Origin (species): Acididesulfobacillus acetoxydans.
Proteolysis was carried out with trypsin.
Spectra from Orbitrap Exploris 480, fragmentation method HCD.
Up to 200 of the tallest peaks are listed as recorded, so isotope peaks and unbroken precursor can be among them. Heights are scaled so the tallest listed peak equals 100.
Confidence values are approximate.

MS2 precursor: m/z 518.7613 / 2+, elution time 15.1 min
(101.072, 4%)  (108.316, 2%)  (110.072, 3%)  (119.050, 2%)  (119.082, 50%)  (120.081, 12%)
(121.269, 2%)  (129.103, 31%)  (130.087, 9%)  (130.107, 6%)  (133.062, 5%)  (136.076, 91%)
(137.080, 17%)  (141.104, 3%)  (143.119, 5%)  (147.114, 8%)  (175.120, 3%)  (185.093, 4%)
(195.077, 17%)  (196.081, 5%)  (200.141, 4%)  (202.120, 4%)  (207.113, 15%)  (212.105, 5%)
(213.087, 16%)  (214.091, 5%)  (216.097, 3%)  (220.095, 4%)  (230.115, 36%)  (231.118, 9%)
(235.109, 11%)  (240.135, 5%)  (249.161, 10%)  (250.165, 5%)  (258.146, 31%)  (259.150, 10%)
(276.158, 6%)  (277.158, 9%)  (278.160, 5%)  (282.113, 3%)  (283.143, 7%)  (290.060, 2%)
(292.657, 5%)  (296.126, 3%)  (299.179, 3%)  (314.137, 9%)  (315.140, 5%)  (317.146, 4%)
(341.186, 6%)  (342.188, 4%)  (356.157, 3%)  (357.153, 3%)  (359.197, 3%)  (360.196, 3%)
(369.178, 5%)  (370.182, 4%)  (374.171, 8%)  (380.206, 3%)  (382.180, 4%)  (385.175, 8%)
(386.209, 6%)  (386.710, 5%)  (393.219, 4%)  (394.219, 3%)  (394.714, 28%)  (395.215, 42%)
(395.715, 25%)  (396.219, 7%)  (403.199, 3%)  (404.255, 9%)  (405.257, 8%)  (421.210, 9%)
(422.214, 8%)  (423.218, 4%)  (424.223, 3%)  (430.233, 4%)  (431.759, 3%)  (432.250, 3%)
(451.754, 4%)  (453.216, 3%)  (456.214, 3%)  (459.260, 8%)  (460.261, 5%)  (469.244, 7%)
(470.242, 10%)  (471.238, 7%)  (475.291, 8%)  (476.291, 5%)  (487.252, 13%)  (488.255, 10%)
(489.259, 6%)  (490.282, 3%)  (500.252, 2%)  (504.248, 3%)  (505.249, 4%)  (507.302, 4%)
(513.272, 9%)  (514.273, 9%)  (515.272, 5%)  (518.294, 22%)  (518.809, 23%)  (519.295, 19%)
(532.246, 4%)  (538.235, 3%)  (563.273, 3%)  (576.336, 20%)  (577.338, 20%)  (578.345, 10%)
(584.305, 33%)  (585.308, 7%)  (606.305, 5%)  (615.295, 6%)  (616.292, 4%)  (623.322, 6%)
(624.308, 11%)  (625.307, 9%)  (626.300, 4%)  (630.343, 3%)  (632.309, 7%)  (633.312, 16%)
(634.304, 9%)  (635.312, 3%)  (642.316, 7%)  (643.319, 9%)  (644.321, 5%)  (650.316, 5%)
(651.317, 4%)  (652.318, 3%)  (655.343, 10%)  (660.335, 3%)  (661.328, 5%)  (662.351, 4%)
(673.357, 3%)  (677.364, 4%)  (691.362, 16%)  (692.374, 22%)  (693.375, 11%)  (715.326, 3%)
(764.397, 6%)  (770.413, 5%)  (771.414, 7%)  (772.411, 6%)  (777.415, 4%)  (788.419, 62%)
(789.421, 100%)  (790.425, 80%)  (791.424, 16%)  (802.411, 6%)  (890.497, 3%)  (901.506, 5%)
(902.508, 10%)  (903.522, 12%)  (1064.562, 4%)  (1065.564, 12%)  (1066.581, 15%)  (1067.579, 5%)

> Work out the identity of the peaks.
y(1) 147.114; y(4) 487.252; y(5) 584.305; y(5)++ 292.657; y(6) 655.343; y(7) 802.411; b(2) 235.109; b(3) 382.180; b(4) 453.216; y(1)-H2O 129.103; y(1)-NH3 130.087; y(2)-NH3 258.146; y(4)-H2O 469.244; a(2) 207.113; imm. Q 101.072; imm. F 120.081; imm. Y 136.076; y(1)-H2O isotope 130.107; imm. Y isotope 137.080; y(2)-NH3 isotope 259.150; y(5) isotope 585.308

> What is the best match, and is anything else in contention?
AYFAPPDQK
How sure: 0.99
Apparently also in the isolation window: TQSGIYLPDTAKEK/3 at m/z 517.61, with b(2) 230.115; y(2) 276.158; b(3) 317.146; b(4) 374.171; y(3) 404.255; y(4) 475.291; y(5) 576.336; b(6) 650.316; y(6) 691.362; y(7) 788.419; y(8) 901.506; y(9) 1064.562